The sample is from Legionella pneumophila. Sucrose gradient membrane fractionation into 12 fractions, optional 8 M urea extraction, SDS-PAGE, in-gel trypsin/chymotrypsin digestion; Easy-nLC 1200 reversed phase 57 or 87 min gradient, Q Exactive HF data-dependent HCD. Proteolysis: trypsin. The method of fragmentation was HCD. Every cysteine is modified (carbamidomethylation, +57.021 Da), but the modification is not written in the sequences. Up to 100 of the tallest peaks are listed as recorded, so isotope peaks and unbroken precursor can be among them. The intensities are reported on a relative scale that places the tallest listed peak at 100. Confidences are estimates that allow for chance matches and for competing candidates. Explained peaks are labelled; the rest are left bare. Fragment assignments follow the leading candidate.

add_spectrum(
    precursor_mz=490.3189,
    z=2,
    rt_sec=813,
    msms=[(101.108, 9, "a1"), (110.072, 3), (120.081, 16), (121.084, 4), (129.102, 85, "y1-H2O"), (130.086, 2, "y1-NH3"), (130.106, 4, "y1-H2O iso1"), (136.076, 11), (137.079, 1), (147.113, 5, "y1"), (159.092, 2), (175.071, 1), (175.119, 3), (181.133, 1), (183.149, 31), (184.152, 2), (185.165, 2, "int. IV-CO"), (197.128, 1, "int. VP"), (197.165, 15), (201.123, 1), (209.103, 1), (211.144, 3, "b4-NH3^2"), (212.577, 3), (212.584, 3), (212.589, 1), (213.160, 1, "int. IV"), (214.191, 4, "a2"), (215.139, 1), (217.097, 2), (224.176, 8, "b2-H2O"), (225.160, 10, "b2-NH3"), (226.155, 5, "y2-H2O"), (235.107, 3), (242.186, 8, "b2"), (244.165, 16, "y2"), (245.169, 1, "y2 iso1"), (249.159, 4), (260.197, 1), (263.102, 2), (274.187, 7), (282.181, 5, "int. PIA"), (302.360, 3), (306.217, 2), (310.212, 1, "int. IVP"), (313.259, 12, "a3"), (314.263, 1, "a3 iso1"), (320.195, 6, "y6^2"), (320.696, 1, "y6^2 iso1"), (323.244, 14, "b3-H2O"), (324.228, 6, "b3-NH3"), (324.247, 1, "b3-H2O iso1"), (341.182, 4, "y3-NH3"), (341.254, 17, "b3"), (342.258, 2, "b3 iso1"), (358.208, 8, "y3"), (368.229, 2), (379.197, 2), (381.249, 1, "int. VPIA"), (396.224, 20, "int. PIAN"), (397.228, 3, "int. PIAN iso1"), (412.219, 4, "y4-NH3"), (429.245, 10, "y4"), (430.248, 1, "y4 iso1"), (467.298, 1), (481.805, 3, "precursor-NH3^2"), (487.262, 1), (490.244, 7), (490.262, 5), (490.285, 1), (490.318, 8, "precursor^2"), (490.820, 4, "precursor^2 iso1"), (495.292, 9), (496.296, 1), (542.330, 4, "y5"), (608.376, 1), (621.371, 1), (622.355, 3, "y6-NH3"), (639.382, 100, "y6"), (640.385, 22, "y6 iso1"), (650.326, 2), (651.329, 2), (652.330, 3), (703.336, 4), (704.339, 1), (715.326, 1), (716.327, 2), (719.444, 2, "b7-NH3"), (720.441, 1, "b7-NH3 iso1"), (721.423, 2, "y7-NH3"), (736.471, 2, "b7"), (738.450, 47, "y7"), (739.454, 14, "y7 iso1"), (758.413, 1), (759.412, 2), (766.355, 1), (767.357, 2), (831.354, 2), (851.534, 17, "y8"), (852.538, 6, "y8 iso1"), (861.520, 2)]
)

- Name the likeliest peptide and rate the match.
  1) KIVPIANPK [confident]

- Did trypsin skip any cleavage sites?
  1 found, after K1.

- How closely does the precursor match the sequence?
  Compared with the calculated m/z (490.3186), the error amounts to +0.7 ppm.

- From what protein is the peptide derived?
  Signal peptidase I (lepB-1, Q5ZUD3), residues 106 to 114.

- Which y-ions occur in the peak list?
  y1, y2, y3, y4, y5, y6, y7 and y8.